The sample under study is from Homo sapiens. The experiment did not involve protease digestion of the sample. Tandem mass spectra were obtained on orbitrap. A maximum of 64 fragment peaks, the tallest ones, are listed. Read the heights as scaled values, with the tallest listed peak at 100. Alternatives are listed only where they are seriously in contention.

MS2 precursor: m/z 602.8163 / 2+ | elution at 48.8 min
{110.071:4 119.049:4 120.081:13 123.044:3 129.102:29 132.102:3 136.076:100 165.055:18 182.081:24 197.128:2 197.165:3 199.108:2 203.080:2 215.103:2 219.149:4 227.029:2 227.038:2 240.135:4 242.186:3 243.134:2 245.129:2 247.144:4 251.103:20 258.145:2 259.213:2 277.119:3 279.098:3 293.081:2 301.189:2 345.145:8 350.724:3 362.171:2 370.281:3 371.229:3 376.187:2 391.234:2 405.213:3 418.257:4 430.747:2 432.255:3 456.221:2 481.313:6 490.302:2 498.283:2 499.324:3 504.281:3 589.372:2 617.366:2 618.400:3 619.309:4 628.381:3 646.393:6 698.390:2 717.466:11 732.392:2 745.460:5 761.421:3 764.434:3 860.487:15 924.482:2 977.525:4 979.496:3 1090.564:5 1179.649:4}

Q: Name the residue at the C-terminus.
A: Y, tyrosine.

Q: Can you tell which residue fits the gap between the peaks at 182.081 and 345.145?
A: The gap amounts to 163.064; the matching residue is tyrosine (Y) at residue mass 163.063.

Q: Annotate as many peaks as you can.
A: 120.081 imm(F); 136.076 imm(Y); 182.081 y1; 215.103 int VD; 219.149 int FV-CO; 240.135 int KE-H2O; 242.186 b2; 247.144 int FV; 251.103 int DY-CO; 258.145 int KE; 277.119 int EF; 279.098 int DY; 345.145 y2; 362.171 int FVD; 370.281 b3; 371.229 int LKE; 376.187 int EFV; 405.213 int KEF; 430.747 b7²⁺; 481.313 b4-H2O; 499.324 b4; 504.281 int KEFV; 618.400 a5; 628.381 b5-H2O; 646.393 b5; 717.466 a6; 745.460 b6; 860.487 b7

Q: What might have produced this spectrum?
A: KLKEFVDYY (0.99)

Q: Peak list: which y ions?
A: y1 and y2.

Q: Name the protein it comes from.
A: Lysine-specific demethylase PHF2 (PHF2, O75151), residues 173 to 181.

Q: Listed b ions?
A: b2, b3, b4, b5, b6 and b7.

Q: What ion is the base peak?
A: That's imm(Y) at m/z 136.076, in other words the immonium ion of tyrosine.